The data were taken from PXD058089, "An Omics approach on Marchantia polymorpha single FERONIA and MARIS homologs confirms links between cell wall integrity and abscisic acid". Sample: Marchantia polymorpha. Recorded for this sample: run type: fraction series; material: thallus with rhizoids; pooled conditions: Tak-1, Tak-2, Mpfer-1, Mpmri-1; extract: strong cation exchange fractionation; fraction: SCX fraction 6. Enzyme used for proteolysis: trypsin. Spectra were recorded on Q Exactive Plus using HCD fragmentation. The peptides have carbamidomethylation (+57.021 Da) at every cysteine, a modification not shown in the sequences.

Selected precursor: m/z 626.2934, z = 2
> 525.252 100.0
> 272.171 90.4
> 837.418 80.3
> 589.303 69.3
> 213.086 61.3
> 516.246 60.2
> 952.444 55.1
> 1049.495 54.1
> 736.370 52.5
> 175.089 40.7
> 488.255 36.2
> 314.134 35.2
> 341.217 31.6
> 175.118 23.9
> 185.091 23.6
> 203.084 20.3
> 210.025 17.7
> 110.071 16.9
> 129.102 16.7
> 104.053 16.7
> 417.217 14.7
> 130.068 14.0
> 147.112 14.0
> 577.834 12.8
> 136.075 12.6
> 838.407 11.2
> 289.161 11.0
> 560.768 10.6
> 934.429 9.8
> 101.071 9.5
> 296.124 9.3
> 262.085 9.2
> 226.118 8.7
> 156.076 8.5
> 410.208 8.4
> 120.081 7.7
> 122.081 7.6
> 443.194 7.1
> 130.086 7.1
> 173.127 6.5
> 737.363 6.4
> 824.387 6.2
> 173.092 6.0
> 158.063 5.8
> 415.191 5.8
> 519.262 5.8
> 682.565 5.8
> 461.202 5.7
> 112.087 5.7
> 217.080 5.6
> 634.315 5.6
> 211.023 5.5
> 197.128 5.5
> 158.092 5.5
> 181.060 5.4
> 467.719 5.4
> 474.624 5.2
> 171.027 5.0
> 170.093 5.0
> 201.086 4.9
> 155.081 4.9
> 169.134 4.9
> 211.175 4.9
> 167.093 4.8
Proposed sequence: MAPDTFTAQNR, probability 99%
Modified residues: none | Theoretical neutral mass: 1250.5714 Da | Precursor error: +0.7 ppm | From protein: DNA gyrase subunit A, chloroplastic/mitochondrial (AXG93_3218s1270, A0A176WHT3) | Position in protein: 657-667 | Precursor neutral mass: 1250.572 Da | Residues whose order the peaks leave open: none
Assignments: 101.07 -> imm Q, 104.05 -> imm M, 112.09 -> imm R-NH3, 120.08 -> imm F, 155.08 -> int TA-H2O, 158.09 -> y1-NH3, 173.09 -> int TA, 175.09 -> a2, 175.12 -> y1, 185.09 -> int PD-CO, 203.08 -> b2, 213.09 -> int PD, 217.08 -> int DT, 289.16 -> y2, 296.12 -> int PDT-H2O, 314.13 -> int PDT, 410.21 -> y7-H2O 2+, 415.19 -> int TAQN, 417.22 -> y3, 461.20 -> int PDTF, 467.72 -> y8-H2O 2+, 488.26 -> y4, 516.25 -> y9-H2O 2+, 525.25 -> y9 2+, 560.77 -> y10 2+, 589.30 -> y5, 736.37 -> y6, 837.42 -> y7, 934.43 -> y8-H2O, 952.44 -> y8, 1049.50 -> y9